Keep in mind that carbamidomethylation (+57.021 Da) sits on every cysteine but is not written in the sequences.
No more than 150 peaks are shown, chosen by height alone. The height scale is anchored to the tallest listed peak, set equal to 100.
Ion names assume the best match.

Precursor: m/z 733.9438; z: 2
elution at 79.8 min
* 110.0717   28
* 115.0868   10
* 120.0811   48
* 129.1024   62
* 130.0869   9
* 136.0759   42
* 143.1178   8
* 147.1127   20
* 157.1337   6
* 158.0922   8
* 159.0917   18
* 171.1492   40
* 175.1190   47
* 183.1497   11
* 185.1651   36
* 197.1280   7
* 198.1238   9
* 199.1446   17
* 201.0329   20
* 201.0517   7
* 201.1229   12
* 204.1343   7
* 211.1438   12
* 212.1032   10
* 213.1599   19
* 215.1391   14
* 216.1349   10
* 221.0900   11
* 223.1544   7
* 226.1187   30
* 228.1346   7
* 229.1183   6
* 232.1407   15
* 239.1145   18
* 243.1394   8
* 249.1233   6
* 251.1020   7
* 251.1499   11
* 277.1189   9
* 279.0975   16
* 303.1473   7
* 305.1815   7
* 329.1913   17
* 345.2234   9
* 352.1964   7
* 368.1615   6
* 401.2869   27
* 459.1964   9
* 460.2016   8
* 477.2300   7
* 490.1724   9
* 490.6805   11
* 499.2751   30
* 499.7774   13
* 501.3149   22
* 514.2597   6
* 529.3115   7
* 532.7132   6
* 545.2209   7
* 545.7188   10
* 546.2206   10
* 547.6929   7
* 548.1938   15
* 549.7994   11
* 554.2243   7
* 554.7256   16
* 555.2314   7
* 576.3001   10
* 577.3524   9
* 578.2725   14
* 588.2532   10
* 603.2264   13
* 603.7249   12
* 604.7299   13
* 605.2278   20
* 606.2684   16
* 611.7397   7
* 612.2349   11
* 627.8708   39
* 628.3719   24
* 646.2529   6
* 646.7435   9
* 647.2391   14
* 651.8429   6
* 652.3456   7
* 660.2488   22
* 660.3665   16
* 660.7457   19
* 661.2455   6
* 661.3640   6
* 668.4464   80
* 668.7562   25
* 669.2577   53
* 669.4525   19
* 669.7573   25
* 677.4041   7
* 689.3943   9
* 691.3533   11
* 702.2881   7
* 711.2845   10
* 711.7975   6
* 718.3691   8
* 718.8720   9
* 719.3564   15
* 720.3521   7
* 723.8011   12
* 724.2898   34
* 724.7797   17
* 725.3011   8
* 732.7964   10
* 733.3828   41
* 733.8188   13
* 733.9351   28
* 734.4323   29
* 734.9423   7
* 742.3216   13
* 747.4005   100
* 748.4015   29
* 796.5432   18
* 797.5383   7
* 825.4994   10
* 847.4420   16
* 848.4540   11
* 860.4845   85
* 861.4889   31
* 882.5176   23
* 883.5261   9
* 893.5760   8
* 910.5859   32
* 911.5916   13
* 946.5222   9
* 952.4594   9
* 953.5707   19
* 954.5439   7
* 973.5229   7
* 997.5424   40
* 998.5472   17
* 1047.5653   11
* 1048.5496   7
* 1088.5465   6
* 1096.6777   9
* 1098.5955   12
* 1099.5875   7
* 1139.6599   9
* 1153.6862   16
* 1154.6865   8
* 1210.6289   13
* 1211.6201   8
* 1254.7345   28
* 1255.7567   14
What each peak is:
| m/z | ion |
|---|---|
| 175.1190 | y1 +R |
| 232.1407 | y2 +G |
| 345.2234 | y3 +I |
| 668.4464 | y6 +PII |
| 796.5432 | y7 +K |
| 910.5859 | y8 +N |
| 1153.6862 | y10 +GW |
| 577.3524 | y10++ |
| 1254.7345 | y11 +T |
| 627.8708 | y11++ |
| 677.4041 | y12++ +V |
| 213.1599 | b2 +LV |
| 158.0922 | y1-NH3 |
| 185.1651 | a2 |
| 459.1964 | int TGWN |
| 159.0917 | immonium W |
| 628.3719 | y11++ iso1 |
| 669.4525 | y6 iso1 |
| 911.5916 | y8 iso1 |
| 1154.6865 | y10 iso1 |
Peptide matches:
1) LVTGWNKPIIIGR - 99%
Modified residues: none
Molecular formula: C69H115N19O16
Mass error: -2.6 ppm
Matched intensity: 19%
Organism: Tenebrio molitor
Residues whose order the peaks leave open: G4-W5, P8-I10
Likely interfering peptide: YGFTHLSSGDLLR, charge 2, m/z 733.38; its peaks: b3 368.1615, y3 401.2869, b5 606.2684, y6 660.3665, b6 719.3564, y7 747.4005, y8 860.4845, y9 997.5424, y10 1098.5955

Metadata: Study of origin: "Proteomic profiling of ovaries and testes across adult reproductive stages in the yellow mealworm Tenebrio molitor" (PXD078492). Organism of origin: Tenebrio molitor. Digested with trypsin. Data were collected with HCD fragmentation on Q Exactive HF.